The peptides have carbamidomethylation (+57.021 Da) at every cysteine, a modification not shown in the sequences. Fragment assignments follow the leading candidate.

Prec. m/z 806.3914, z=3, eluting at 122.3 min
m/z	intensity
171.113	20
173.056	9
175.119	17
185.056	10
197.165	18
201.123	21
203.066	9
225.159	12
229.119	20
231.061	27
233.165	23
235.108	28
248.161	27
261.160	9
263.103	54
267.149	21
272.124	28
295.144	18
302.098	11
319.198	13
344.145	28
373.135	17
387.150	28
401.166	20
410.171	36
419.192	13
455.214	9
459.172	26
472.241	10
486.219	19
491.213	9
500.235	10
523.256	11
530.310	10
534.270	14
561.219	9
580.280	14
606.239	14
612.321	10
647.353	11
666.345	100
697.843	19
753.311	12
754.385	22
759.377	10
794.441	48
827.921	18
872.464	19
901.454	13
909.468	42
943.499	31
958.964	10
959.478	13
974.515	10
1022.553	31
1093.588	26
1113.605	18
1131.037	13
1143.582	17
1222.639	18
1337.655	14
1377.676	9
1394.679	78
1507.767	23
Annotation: 171.113 (internal-IG), 173.056 (internal-GD), 201.123 (internal-DL-CO), 203.066 (internal-DD-CO), 229.119 (internal-DL), 231.061 (internal-DD), 233.165 (internal-FI-CO), 235.108 (internal-YA), 248.161 (y2), 261.160 (internal-FI), 263.103 (internal-DF), 267.149 (internal-FF-CO), 272.124 (b3), 295.144 (internal-FF), 302.098 (internal-GDE), 319.198 (y3), 344.145 (internal-DDL), 373.135 (internal-GDEA), 387.150 (b4), 410.171 (internal-DFF), 419.192 (internal-PSYA), 459.172 (internal-DDLD), 472.241 (a5), 491.213 (internal-DLDF), 500.235 (b5), 523.256 (internal-LDFF), 666.345 (y6), 697.843 (y13²⁺), 754.385 (y14²⁺), 794.441 (y7), 827.921 (y15²⁺), 901.454 (y16²⁺), 909.468 (y8), 958.964 (y17²⁺), 1022.553 (y9), 1093.588 (y10), 1222.639 (y11), 1337.655 (y12), 1394.679 (y13), 1507.767 (y14)
Shortlist:
#1 GVDDLDFFIGDEAIDKPSYATK via the M+1 peak, probability 0.90
Modifications: none; Share of listed intensity explained: 75%; Bonds covered: 16 of 21; Stretches of unproven order: G1-D3, P17-Y19, T21-K22

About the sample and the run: Organism(s): Dicentrarchus labrax. Conditions of this sample: material: liver; time: 85 days of feeding. Peptides were generated by digestion with trypsin. Note that the instrument was Q Exactive.